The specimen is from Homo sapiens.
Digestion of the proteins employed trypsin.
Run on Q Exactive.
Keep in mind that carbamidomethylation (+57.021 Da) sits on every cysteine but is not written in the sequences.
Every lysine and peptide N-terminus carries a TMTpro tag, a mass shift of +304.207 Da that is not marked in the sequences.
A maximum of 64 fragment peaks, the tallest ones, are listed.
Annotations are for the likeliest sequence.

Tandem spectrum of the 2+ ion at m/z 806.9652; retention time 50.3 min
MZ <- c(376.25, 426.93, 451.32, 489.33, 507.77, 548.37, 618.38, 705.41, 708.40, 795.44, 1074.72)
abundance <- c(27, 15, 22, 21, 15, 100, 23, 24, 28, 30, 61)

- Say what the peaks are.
  y1 451.32
y2 548.37
y3 708.40
y4 795.44
b1 376.25
b2 489.33
b3 618.38
b4 705.41

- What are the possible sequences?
  1) ALESLSCPK (confidence 0.99)